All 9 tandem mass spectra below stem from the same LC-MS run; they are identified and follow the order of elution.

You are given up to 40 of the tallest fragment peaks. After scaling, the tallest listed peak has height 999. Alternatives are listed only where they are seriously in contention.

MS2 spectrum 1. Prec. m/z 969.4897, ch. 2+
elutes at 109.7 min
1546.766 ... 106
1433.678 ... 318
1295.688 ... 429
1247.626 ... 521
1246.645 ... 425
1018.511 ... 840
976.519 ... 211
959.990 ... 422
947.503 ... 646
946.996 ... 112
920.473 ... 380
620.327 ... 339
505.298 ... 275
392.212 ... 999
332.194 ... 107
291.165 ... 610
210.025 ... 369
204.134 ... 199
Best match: KGIYC[Carbamidomethyl]ANLGGGQVDITSGK (high, 90%)
Error: -1.5 ppm
Fragment assignments:
1546.766 ... 106 (b15)
1433.678 ... 318 (b14)
1295.688 ... 429 (?)
1247.626 ... 521 (?)
1246.645 ... 425 (?)
1018.511 ... 840 (y11)
976.519 ... 211 (?)
959.990 ... 422 (?)
947.503 ... 646 (?)
946.996 ... 112 (?)
920.473 ... 380 (b8)
620.327 ... 339 (y6)
505.298 ... 275 (y5)
392.212 ... 999 (y4)
332.194 ... 107 (?)
291.165 ... 610 (y3)
210.025 ... 369 (?)
204.134 ... 199 (y2)

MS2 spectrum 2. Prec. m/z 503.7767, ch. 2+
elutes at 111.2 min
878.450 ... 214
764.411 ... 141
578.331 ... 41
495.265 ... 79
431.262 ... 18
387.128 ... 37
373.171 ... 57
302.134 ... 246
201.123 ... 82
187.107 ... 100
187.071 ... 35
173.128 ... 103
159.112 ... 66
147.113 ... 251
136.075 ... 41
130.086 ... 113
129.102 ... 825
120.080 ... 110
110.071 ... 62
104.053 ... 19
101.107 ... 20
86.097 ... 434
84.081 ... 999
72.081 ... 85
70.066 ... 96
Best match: KNWFNGLK (very high, 99%)
Error: -0.7 ppm
Fragment assignments:
878.450 ... 214 (y7)
764.411 ... 141 (y6)
578.331 ... 41 (y5)
495.265 ... 79 (parent-NH3 2+)
431.262 ... 18 (y4)
387.128 ... 37 (?)
373.171 ... 57 (?)
302.134 ... 246 (?)
201.123 ... 82 (?)
187.107 ... 100 (?)
187.071 ... 35 (?)
173.128 ... 103 (?)
159.112 ... 66 (?)
147.113 ... 251 (y1)
136.075 ... 41 (?)
130.086 ... 113 (y1-NH3)
129.102 ... 825 (y1-H2O)
120.080 ... 110 (imm F)
110.071 ... 62 (?)
104.053 ... 19 (?)
101.107 ... 20 (a1)
86.097 ... 434 (imm L/I)
84.081 ... 999 (imm K-NH3)
72.081 ... 85 (?)
70.066 ... 96 (?)

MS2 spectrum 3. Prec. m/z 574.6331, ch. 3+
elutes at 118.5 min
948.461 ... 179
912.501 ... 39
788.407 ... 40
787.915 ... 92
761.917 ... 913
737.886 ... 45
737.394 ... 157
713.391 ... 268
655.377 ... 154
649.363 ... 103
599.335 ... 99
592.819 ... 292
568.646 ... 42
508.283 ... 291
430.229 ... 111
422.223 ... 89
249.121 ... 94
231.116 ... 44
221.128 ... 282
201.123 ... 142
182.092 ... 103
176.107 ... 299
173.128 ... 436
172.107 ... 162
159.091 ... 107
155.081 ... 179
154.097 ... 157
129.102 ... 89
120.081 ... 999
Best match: FTEFWVEKPKPADK (very high, 99%)
Error: -2.9 ppm
Fragment assignments:
948.461 ... 179 (?)
912.501 ... 39 (y8)
788.407 ... 40 (b13 2+)
787.915 ... 92 (y13 2+)
761.917 ... 913 (?)
737.886 ... 45 (?)
737.394 ... 157 (y12 2+)
713.391 ... 268 (?)
655.377 ... 154 (y6)
649.363 ... 103 (?)
599.335 ... 99 (y10 2+)
592.819 ... 292 (?)
568.646 ... 42 (?)
508.283 ... 291 (?)
430.229 ... 111 (y4)
422.223 ... 89 (?)
249.121 ... 94 (b2)
231.116 ... 44 (b2-H2O)
221.128 ... 282 (a2)
201.123 ... 142 (?)
182.092 ... 103 (?)
176.107 ... 299 (?)
173.128 ... 436 (?)
172.107 ... 162 (?)
159.091 ... 107 (imm W)
155.081 ... 179 (?)
154.097 ... 157 (?)
129.102 ... 89 (y1-H2O)
120.081 ... 999 (imm F)

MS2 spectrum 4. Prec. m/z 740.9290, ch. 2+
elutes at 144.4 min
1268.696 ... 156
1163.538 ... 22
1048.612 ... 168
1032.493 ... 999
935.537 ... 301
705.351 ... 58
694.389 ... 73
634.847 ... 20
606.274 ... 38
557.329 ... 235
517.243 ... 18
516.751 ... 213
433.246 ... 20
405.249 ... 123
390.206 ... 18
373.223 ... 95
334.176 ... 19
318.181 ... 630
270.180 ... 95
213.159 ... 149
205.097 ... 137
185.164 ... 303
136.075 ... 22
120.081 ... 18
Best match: LVGYLGAIHPELAK (high, 90%)
Error: -1.0 ppm
Fragment assignments:
1268.696 ... 156 (y12)
1163.538 ... 22 (?)
1048.612 ... 168 (y10)
1032.493 ... 999 (?)
935.537 ... 301 (y9)
705.351 ... 58 (?)
694.389 ... 73 (y6)
634.847 ... 20 (y12 2+)
606.274 ... 38 (?)
557.329 ... 235 (y5)
517.243 ... 18 (?)
516.751 ... 213 (?)
433.246 ... 20 (b4)
405.249 ... 123 (a4)
390.206 ... 18 (?)
373.223 ... 95 (?)
334.176 ... 19 (GYL internal)
318.181 ... 630 (?)
270.180 ... 95 (b3)
213.159 ... 149 (b2)
205.097 ... 137 (?)
185.164 ... 303 (a2)
136.075 ... 22 (imm Y)
120.081 ... 18 (?)
Probable co-eluting peptide: FGLMPTEVTDNTR [z=2] - b2 205.097, b3 318.181, y3 390.206, y6 705.351, y9 1032.493, y10 1163.538

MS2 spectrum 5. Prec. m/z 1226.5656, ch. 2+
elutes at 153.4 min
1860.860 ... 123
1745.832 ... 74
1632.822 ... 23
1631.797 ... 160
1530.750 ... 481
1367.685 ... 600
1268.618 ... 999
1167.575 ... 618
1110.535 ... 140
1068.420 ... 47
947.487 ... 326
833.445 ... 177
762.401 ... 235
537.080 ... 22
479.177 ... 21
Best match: LDSEFDNTYVTGYNAGTNTLTR (very high, 99%)
Error: -1.0 ppm
Fragment assignments:
1860.860 ... 123 (y17)
1745.832 ... 74 (y16)
1632.822 ... 23 (?)
1631.797 ... 160 (y15)
1530.750 ... 481 (y14)
1367.685 ... 600 (y13)
1268.618 ... 999 (y12)
1167.575 ... 618 (y11)
1110.535 ... 140 (?)
1068.420 ... 47 (b9-NH3)
947.487 ... 326 (y9)
833.445 ... 177 (y8)
762.401 ... 235 (y7)
537.080 ... 22 (?)
479.177 ... 21 (DSEF internal)

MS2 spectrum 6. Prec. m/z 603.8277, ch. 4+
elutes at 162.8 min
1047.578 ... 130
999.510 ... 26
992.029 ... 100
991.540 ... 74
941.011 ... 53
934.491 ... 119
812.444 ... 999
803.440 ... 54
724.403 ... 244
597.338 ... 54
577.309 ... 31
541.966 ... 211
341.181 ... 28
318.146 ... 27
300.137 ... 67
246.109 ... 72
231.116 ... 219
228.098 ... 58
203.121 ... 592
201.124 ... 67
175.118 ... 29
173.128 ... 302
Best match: MVSLTGSIPTGAHIISATADSVKR (high, 90%)
Error: -1.1 ppm
Fragment assignments:
1047.578 ... 130 (y10)
999.510 ... 26 (?)
992.029 ... 100 (?)
991.540 ... 74 (y20 2+)
941.011 ... 53 (y19 2+)
934.491 ... 119 (y9)
812.444 ... 999 (y16 2+)
803.440 ... 54 (y16-H2O 2+)
724.403 ... 244 (?)
597.338 ... 54 (?)
577.309 ... 31 (PTGAHI internal)
541.966 ... 211 (y16 3+)
341.181 ... 28 (?)
318.146 ... 27 (b3)
300.137 ... 67 (b3-H2O)
246.109 ... 72 (TGS internal)
231.116 ... 219 (b2)
228.098 ... 58 (TGS-H2O internal)
203.121 ... 592 (a2)
201.124 ... 67 (SL internal)
175.118 ... 29 (y1)
173.128 ... 302 (SL-CO internal)

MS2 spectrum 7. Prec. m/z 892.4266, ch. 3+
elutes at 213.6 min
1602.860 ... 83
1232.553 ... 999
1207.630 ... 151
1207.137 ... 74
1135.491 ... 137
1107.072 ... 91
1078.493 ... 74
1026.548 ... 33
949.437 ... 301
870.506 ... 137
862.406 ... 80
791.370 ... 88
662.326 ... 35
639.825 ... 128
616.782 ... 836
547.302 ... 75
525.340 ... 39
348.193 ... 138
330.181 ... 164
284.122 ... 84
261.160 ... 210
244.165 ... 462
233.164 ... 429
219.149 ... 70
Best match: FVTGVYSTLAGFAEPGESAEDC[Carbamidomethyl]LVR (high, 90%)
Error: -0.2 ppm
Fragment assignments:
1602.860 ... 83 (?)
1232.553 ... 999 (y11)
1207.630 ... 151 (?)
1207.137 ... 74 (?)
1135.491 ... 137 (y10)
1107.072 ... 91 (?)
1078.493 ... 74 (y9)
1026.548 ... 33 (?)
949.437 ... 301 (y8)
870.506 ... 137 (?)
862.406 ... 80 (y7)
791.370 ... 88 (y6)
662.326 ... 35 (y5)
639.825 ... 128 (?)
616.782 ... 836 (y11 2+)
547.302 ... 75 (y4)
525.340 ... 39 (?)
348.193 ... 138 (b3)
330.181 ... 164 (b3-H2O)
284.122 ... 84 (EPG internal)
261.160 ... 210 (?)
244.165 ... 462 (?)
233.164 ... 429 (?)
219.149 ... 70 (a2)

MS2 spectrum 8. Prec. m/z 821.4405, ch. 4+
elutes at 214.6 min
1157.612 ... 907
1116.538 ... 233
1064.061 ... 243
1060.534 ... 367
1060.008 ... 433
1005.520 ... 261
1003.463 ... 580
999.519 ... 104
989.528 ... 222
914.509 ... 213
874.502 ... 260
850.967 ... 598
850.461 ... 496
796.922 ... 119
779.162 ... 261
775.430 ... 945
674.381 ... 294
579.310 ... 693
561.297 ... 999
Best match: VAVDSGKLDDAAAELKSVLDKPADVTLGEISR (high, 90%)
Error: -0.8 ppm
Fragment assignments:
1157.612 ... 907 (y11)
1116.538 ... 233 (?)
1064.061 ... 243 (?)
1060.534 ... 367 (?)
1060.008 ... 433 (?)
1005.520 ... 261 (?)
1003.463 ... 580 (?)
999.519 ... 104 (b20 2+)
989.528 ... 222 (y9)
914.509 ... 213 (y17 2+)
874.502 ... 260 (y8)
850.967 ... 598 (y16 2+ 13C)
850.461 ... 496 (y16 2+)
796.922 ... 119 (?)
779.162 ... 261 (?)
775.430 ... 945 (y7)
674.381 ... 294 (y6)
579.310 ... 693 (y11 2+)
561.297 ... 999 (y5)

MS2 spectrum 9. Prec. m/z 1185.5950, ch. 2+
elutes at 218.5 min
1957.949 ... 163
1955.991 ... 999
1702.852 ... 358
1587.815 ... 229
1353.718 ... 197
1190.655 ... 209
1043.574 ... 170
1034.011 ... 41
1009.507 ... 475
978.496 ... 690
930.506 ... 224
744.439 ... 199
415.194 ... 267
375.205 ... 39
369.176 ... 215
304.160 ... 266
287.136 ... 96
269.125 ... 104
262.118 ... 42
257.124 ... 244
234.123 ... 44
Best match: ASQQPGVDSFYFLADYHALIK (high, 90%)
Error: +2.6 ppm
Fragment assignments:
1957.949 ... 163 (?)
1955.991 ... 999 (y17)
1702.852 ... 358 (y14)
1587.815 ... 229 (y13)
1353.718 ... 197 (y11)
1190.655 ... 209 (y10)
1043.574 ... 170 (y9)
1034.011 ... 41 (y18-NH3 2+)
1009.507 ... 475 (?)
978.496 ... 690 (y17 2+)
930.506 ... 224 (y8)
744.439 ... 199 (y6)
415.194 ... 267 (b4)
375.205 ... 39 (?)
369.176 ... 215 (PGVD internal)
304.160 ... 266 (?)
287.136 ... 96 (b3)
269.125 ... 104 (b3-H2O)
262.118 ... 42 (?)
257.124 ... 244 (QQ internal)
234.123 ... 44 (?)

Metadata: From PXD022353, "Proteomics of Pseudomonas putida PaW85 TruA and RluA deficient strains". The sample under study is from Pseudomonas putida KT2440. Recorded for this sample: strain: PaW85 (KT2440 isogenic); material: whole cells; genotype: wild type; medium: M9 glucose + casamino acids; time: mid-log phase. The digest was prepared with trypsin. These spectra were measured on LTQ Orbitrap XL.